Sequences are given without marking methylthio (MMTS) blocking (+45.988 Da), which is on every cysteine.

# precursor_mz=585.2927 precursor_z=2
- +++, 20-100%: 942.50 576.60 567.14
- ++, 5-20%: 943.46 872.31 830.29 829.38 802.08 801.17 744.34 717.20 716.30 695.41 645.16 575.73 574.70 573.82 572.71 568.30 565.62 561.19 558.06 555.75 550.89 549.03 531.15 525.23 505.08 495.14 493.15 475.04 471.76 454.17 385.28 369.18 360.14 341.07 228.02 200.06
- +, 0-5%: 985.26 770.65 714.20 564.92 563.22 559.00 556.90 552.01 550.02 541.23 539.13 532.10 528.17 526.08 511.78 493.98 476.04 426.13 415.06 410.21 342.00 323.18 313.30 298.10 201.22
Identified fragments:
558.06 y(4)
645.16 y(5) +S
323.18 y(5)(2+)
744.34 y(6) +V
801.17 y(7) +G
872.31 y(8) +A
493.15 y(9)(2+) +I
298.10 b(3) +AII
369.18 b(4) +A
426.13 b(5) +G
525.23 b(6) +V
228.02 y(2)-H2O
576.60 prec-H2O(2+)
526.08 b(6) 13C
Likeliest peptide: AIIAGVSCYAR [confident]
Mods: only the fixed ones
Chemical formula: C50H84N14O14S2
Intensity explained: 24%
Bond coverage: 6 of 10
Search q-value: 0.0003
Species: Caenorhabditis elegans

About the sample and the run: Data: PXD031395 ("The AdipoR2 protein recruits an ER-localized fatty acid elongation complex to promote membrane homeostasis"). Organisms in this study: Caenorhabditis elegans and Homo sapiens. Conditions of this sample: material: whole worms; extract: anti-HA immunoprecipitate; method: Orbitrap Fusion, CID ion trap. The digesting enzyme was trypsin. Dissociation method: CID. Low-resolution MS/MS; allow 0.5 m/z on fragment masses.